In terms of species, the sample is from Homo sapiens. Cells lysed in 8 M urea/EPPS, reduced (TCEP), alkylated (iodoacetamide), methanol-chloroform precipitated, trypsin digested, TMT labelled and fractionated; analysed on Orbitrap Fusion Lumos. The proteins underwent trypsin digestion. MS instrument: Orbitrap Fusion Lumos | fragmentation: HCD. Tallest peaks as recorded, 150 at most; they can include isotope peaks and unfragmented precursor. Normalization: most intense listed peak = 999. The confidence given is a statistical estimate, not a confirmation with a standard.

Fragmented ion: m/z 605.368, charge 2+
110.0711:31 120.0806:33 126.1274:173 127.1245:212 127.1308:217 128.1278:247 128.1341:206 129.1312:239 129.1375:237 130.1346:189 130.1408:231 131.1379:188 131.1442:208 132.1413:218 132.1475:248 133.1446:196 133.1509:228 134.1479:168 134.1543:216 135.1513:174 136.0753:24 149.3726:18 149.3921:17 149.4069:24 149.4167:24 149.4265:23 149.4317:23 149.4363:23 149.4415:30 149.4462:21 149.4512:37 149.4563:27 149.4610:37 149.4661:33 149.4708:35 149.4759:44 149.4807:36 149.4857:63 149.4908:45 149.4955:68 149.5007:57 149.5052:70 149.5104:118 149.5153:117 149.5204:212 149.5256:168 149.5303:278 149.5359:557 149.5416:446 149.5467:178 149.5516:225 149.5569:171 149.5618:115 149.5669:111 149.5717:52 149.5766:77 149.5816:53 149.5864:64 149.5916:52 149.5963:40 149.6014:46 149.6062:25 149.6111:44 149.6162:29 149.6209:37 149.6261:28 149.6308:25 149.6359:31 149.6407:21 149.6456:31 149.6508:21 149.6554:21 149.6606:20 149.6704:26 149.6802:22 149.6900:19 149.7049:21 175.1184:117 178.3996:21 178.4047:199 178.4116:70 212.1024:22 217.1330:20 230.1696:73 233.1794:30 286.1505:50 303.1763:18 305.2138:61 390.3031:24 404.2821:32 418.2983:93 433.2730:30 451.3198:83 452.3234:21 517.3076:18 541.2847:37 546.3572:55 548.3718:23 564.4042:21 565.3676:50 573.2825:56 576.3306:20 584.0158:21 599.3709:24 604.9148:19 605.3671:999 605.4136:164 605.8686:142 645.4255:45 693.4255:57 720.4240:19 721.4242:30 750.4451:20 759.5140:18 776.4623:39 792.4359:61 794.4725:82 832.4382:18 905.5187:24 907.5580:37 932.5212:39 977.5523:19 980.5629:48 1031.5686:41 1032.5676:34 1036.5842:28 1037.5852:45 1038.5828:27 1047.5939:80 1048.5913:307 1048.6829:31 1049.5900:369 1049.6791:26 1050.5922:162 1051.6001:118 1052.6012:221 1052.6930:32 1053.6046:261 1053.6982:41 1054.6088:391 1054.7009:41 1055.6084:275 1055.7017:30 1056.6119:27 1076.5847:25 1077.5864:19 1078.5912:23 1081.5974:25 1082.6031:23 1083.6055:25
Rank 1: [+304.2071]-LFQTIQR
Confidence: 90%
Modified residues: a TMTpro tag on the N-terminus
Calculated mass: 1208.7202 Da
From protein: Protein furry homolog-like (FRYL, O94915)
Taxon: Homo sapiens
Neutral mass: 1208.721 Da
Stretches of unproven order: none
Labelled peaks:
120.0806,imm(F)
126.1274,reporter
127.1245,reporter
127.1308,reporter
128.1278,reporter
128.1341,reporter
129.1312,reporter
129.1375,reporter
130.1346,reporter
130.1408,reporter
131.1379,reporter
131.1442,reporter
132.1413,reporter
132.1475,reporter
133.1446,reporter
133.1509,reporter
134.1479,reporter
134.1543,reporter
135.1513,reporter
175.1184,y1
286.1505,y2-NH3
303.1763,y2
305.2138,whole tag
390.3031,a1
418.2983,b1
517.3076,y4
565.3676,b2
605.3671,parent++
605.8686,parent++ isotope
693.4255,b3
776.4623,b4-H2O
792.4359,y6
794.4725,b4
907.5580,b5